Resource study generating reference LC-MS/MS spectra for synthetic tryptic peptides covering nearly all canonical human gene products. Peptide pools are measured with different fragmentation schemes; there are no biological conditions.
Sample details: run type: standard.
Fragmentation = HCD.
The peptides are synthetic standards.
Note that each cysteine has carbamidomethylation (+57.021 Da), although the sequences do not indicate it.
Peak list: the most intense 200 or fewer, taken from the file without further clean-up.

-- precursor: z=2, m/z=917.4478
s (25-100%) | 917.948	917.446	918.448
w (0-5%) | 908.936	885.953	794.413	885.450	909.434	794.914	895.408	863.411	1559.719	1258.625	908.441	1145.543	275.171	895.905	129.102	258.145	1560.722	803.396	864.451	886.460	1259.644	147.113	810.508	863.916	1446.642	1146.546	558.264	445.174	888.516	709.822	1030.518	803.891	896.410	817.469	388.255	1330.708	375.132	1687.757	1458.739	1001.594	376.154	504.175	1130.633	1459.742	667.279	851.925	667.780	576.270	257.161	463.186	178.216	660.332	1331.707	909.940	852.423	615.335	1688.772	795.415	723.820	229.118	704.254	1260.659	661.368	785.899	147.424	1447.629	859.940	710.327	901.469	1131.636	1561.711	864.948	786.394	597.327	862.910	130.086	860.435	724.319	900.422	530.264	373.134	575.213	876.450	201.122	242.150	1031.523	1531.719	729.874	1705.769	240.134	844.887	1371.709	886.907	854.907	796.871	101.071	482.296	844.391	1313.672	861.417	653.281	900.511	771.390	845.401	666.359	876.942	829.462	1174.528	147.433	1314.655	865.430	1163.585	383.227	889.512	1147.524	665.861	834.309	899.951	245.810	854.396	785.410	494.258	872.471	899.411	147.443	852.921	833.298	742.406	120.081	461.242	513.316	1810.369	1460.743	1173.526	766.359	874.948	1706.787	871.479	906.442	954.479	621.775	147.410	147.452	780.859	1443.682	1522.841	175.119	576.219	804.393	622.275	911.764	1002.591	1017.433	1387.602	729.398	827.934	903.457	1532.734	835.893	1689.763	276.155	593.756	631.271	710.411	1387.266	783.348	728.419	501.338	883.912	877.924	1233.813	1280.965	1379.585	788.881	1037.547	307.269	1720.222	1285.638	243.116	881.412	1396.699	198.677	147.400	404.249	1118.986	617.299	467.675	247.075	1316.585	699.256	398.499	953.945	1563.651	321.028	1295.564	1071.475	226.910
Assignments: 101.071: Q immonium | 129.102: y1-H2O | 130.086: y1-NH3 | 147.113: y1 | 242.150: internal LQ | 247.075: b2 | 257.161: y2-H2O | 258.145: y2-NH3 | 275.171: y2 | 373.134: internal DQE | 375.132: b3 | 388.255: y3 | 501.338: y4 | 504.175: b4 | 575.213: b5 | 576.219: b5 isotope | 661.368: y5 | 665.861: y11++ | 666.359: y11++ isotope | 667.279: b11++ | 667.780: b11++ isotope | 704.254: b6 | 723.820: b12++ | 724.319: b12++ isotope | 785.410: y13-H2O++ | 785.899: y13-NH3++ | 786.394: y13-NH3++ isotope | 794.413: y13++ | 794.914: y13++ isotope | 795.415: y13++ 2nd isotope | 817.469: y6 | 833.298: b7 | 844.391: b14++ | 844.887: b14++ isotope | 851.925: y14++ | 852.423: y14++ isotope | 852.921: y14++ 2nd isotope | 871.479: y7-NH3 | 888.516: y7 | 889.512: y7 isotope | 908.441: prec-H2O++ | 908.936: prec-NH3++ | 909.434: prec-NH3++ isotope | 909.940: prec-NH3++ 2nd isotope | 917.446: prec++ | 917.948: prec++ isotope | 918.448: prec++ 2nd isotope | 1001.594: y8 | 1002.591: y8 isotope | 1130.633: y9 | 1131.636: y9 isotope | 1173.526: b10 | 1174.528: b10 isotope | 1330.708: y11 | 1331.707: y11 isotope | 1446.642: b12 | 1531.719: a13 | 1532.734: a13 isotope | 1559.719: b13 | 1560.722: b13 isotope
Candidates, best first:
* MDQEAEEIARCLLQK (secure, 99%)
Modifications: only the fixed ones | Share of listed intensity explained: 77% | Bonds covered: 14 of 14